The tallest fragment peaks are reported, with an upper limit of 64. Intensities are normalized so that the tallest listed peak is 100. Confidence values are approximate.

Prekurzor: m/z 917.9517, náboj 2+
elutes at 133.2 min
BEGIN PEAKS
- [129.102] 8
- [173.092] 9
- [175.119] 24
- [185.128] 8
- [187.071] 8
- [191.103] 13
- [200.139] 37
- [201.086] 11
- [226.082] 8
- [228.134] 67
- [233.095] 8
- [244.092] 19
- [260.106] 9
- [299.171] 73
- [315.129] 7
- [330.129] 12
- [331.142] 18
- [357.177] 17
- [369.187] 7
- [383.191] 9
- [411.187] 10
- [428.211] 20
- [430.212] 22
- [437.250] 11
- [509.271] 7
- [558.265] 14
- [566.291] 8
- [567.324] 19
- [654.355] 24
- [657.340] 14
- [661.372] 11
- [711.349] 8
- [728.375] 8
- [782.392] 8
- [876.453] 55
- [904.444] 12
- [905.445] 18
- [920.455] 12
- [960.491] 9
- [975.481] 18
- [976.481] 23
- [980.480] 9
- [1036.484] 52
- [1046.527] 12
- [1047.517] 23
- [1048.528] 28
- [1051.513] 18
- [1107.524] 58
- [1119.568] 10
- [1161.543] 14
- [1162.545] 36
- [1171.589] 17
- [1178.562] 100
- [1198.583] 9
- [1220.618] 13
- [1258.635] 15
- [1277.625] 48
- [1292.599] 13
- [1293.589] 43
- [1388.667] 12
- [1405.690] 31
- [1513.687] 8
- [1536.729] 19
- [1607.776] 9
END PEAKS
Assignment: NIAMQVAAC(+57.02)PNVEYVR, 99%
Modifications: carbamidomethylation on C9 | Chemical formula: C78H127N23O24S2 | Calculated monoisotopic mass: 1833.8866 Da | Intensity explained: 56% | Bonds covered: 11 of 15 | Precursor neutral mass: 1833.889 Da | Order taken from the database: N1-I2, P10-V12, Y14-V15
Ions assigned:
BEGIN PEAKS
- [129.102] 8 (unknown)
- [173.092] 9 (unknown)
- [175.119] 24 (y1)
- [185.128] 8 (int(IA))
- [187.071] 8 (unknown)
- [191.103] 13 (unknown)
- [200.139] 37 (a2)
- [201.086] 11 (unknown)
- [226.082] 8 (unknown)
- [228.134] 67 (b2)
- [233.095] 8 (unknown)
- [244.092] 19 (unknown)
- [260.106] 9 (int(MQ))
- [299.171] 73 (b3)
- [315.129] 7 (unknown)
- [330.129] 12 (unknown)
- [331.142] 18 (int(AMQ))
- [357.177] 17 (unknown)
- [369.187] 7 (unknown)
- [383.191] 9 (unknown)
- [411.187] 10 (unknown)
- [428.211] 20 (unknown)
- [430.212] 22 (b4)
- [437.250] 11 (y3)
- [509.271] 7 (unknown)
- [558.265] 14 (b5)
- [566.291] 8 (y4)
- [567.324] 19 (unknown)
- [654.355] 24 (unknown)
- [657.340] 14 (b6)
- [661.372] 11 (unknown)
- [711.349] 8 (b7-NH3)
- [728.375] 8 (b7)
- [782.392] 8 (b8-NH3)
- [876.453] 55 (y7)
- [904.444] 12 (unknown)
- [905.445] 18 (unknown)
- [920.455] 12 (unknown)
- [960.491] 9 (unknown)
- [975.481] 18 (unknown)
- [976.481] 23 (unknown)
- [980.480] 9 (unknown)
- [1036.484] 52 (y8)
- [1046.527] 12 (unknown)
- [1047.517] 23 (unknown)
- [1048.528] 28 (unknown)
- [1051.513] 18 (unknown)
- [1107.524] 58 (y9)
- [1119.568] 10 (unknown)
- [1161.543] 14 (y10-NH3)
- [1162.545] 36 (unknown)
- [1171.589] 17 (unknown)
- [1178.562] 100 (y10)
- [1198.583] 9 (unknown)
- [1220.618] 13 (unknown)
- [1258.635] 15 (unknown)
- [1277.625] 48 (y11)
- [1292.599] 13 (unknown)
- [1293.589] 43 (unknown)
- [1388.667] 12 (y12-NH3)
- [1405.690] 31 (y12)
- [1513.687] 8 (unknown)
- [1536.729] 19 (y13)
- [1607.776] 9 (y14)
END PEAKS

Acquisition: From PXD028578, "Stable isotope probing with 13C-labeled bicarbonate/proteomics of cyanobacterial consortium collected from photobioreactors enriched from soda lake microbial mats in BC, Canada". The sample: organism: cyanobacterial consortium (Candidatus Phormidium alkaliphilum with heterotrophic bacteria); material: cell pellet; treatment: 13C-bicarbonate (2% 13C); setting: stirred photobioreactor, 16:8 h light:dark. Proteolysis: trypsin. Fragmentation: HCD; instrument: Q Exactive.